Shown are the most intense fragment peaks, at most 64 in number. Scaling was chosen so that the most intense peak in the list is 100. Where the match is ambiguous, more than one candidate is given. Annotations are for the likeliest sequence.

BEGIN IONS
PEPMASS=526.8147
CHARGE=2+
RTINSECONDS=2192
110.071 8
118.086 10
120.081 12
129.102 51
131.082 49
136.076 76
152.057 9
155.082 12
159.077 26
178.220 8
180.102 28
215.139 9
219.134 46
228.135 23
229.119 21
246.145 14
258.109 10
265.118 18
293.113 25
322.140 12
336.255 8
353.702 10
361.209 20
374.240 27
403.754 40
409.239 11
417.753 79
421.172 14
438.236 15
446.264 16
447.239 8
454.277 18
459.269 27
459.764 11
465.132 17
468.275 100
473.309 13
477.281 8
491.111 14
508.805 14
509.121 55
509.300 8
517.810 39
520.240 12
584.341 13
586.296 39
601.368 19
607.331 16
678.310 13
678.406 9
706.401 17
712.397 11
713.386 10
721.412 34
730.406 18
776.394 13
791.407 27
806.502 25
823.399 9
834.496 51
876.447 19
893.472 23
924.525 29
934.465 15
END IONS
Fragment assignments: b_9²⁺ (468.275), b_8²⁺ (417.753), b_8 (834.496), y_2 (219.134), parent-H2O²⁺ (517.810), b_7 (721.412), y_9 (924.525), b_9-H2O²⁺ (459.269), a_8 (806.502), b_7²⁺ (361.209), y_4 (446.264), b_9-NH3²⁺ (459.764), b_8-NH3²⁺ (409.239), y_1 (118.086)
Peptide call: KPRAPGNLTV (firm)
Mods: none | Monoisotopic mass: 1051.6138 Da | Mass error: +1.0 ppm | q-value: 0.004 | Precursor neutral mass: 1051.615 Da
Another precursor seems to contribute: SAYEQVKQV, charge 2, m/z 526.27; its peaks: b_2 (159.077), y_2 (246.145), b_3 (322.140), y_3 (374.240), y_4 (473.309), y_5 (601.368), b_6 (678.310), y_6 (730.406), y_7 (893.472), b_8 (934.465)

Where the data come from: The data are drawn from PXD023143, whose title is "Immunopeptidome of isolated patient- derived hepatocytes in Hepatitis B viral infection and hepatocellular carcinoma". Sample from Homo sapiens. Experimental condition: extract: HLA-I bound peptides (immunoprecipitation). Digestion: none; peptides measured without protease treatment. Acquisition: HCD on Orbitrap Fusion Lumos.